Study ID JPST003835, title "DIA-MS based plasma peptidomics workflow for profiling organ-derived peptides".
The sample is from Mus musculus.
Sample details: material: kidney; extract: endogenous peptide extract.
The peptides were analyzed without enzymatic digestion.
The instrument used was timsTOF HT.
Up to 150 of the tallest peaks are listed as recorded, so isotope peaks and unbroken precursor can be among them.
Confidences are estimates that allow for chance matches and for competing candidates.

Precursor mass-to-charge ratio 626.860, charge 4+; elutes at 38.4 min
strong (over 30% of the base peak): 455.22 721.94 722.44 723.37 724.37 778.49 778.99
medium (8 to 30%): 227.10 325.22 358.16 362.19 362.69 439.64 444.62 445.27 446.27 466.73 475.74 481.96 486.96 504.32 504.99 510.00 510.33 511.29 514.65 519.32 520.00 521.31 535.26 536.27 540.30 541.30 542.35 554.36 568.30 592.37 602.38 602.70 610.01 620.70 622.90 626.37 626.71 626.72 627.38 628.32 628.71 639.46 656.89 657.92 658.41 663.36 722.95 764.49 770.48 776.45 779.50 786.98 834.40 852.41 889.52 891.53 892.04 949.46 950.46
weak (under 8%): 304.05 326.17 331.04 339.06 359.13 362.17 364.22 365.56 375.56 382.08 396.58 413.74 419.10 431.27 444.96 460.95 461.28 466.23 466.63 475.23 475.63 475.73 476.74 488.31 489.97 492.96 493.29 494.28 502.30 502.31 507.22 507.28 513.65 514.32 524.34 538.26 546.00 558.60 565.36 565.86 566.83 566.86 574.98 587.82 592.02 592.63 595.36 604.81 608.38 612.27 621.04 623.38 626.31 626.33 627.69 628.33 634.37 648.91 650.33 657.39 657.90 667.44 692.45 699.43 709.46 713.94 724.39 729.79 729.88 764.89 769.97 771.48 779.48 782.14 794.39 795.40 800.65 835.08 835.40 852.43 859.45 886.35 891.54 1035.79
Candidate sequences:
1. SRQYKLLIKALQLPEPDLEIH: almost certain, 99%
Modified residues: none
Elemental formula: C115H190N30O32
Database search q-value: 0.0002
Protein: Transmembrane protein 126A (Tmem126a, Q9D8Y1)
Precursor neutral mass: 2503.411 Da
Residues whose order the peaks leave open: S1-Y4, I8-K9, A10-L11, P16-D17, L18-H21
Assigned peaks:
  723.37 y6+
  778.49 b13++
  778.99 b13++ isotope
  724.37 y6+ isotope
  455.22 int(EPDL)
  722.44 b12++ isotope
  721.94 b12++
  949.46 y8+
  568.30 int(PDLEI)
  511.29 y4+
  722.95 b12++ 2nd isotope
  950.46 y8+ isotope
  519.32 b13+++
  592.37 b10-H2O++
  362.19 y6++
  834.40 y7-H2O+
  358.16 int(DLE)
  852.41 y7+
  889.52 b7+
  657.92 b11++
  776.45 b6+
  663.36 b5+
  535.26 b4+
  770.48 b13-NH3++ isotope
  445.27 b7++
  779.50 b13++ 2nd isotope
  648.91 b11-H2O++
  475.23 y8++
  891.54 b15++
  769.97 b13-NH3++
  565.86 b9++
  326.17 int(PDL)
  835.40 y7-H2O+ isotope
  466.23 y8-H2O++
  475.73 y8++ isotope